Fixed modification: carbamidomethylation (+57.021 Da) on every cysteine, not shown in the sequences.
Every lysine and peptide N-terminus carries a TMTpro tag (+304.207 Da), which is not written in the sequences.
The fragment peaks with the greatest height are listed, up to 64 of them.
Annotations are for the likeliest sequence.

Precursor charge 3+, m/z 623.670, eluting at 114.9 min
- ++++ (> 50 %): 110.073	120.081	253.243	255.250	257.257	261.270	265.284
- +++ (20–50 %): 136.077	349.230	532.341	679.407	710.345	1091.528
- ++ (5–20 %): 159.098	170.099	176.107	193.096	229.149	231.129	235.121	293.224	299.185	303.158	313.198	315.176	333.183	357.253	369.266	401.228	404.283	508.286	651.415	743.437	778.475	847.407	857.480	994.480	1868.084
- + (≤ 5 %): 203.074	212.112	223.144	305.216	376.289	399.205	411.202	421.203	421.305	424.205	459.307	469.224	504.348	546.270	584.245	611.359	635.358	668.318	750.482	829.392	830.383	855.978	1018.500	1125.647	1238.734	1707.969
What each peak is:
| m/z | ion |
|---|---|
| 110.073 | imm. H |
| 120.081 | imm. F |
| 136.077 | imm. Y |
| 303.158 | y5-H2O++ |
| 305.216 | whole tag |
| 376.289 | a1 |
| 404.283 | b1 |
| 424.205 | y7++ |
| 504.348 | a2 |
| 508.286 | y4 |
| 532.341 | b2 |
| 546.270 | y9++ |
| 584.245 | internal-PFHSD |
| 651.415 | a3 |
| 679.407 | b3 |
| 710.345 | y6 |
| 750.482 | a4 |
| 778.475 | b4 |
| 829.392 | y7-H2O |
| 830.383 | y7-NH3 |
| 847.407 | y7 |
| 994.480 | y8 |
| 1091.528 | y9 |
Candidates, best first:
- VQFVPFHSDLGYR: near certain
Modifications: only the fixed ones
Chemical formula: C82[13C]7H130N20[15N]2O22
Explained intensity: 38%
Backbone bonds with an ion: 8 of 12
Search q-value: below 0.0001
Measured neutral mass: 1867.988 Da
Order taken from the database: S8-D9, L10-R13

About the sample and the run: Sample: Cricetulus griseus. The sample: run type: fraction series; strain: CHO-K1 GS; material: cells; extract: tryptic peptides, high pH reversed-phase fraction; fraction: fraction 4. Enzymatic digestion was performed using trypsin. The instrument was timsTOF Pro.